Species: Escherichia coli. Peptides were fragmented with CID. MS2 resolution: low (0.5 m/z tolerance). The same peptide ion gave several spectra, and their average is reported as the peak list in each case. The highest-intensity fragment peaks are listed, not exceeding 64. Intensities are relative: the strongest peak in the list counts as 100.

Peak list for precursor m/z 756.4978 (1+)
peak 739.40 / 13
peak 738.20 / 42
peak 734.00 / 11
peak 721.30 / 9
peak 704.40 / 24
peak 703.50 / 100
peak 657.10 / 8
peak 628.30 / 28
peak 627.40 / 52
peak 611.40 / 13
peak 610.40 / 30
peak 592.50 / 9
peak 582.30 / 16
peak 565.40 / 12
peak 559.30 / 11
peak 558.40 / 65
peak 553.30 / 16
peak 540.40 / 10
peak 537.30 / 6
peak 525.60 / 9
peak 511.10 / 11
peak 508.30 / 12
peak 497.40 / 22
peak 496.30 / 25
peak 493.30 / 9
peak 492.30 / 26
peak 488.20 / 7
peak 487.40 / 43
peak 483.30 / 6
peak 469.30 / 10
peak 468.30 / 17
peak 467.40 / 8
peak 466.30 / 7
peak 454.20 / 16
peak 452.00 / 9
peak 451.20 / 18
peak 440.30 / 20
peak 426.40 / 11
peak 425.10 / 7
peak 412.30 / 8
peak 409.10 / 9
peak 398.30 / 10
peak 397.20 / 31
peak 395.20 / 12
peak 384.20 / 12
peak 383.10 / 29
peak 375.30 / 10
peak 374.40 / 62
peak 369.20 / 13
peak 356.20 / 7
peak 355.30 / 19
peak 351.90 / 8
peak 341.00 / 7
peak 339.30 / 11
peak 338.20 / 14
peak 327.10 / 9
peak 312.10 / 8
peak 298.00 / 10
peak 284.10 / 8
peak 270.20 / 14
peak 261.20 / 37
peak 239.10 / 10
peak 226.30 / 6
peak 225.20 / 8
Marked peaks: y3 at 261.20, y4 at 374.40, y5 at 487.40, y6 at 558.40, b3 at 270.20, b5 at 496.30, b6 at 553.30, b7 at 610.40, b7-18 at 592.50, a4 at 355.30, y4 iso1 at 375.30, y5 iso1 at 488.20, y6 iso1 at 559.30, b7 iso1 at 611.40
Sequence: VVALLGGK [99%]
Molecular formula: C35H65N9O9; Calculated mass: 755.4905 Da; Share of listed intensity explained: 32%; Bond coverage: 6 of 7; Order not fixed by the main ion series: none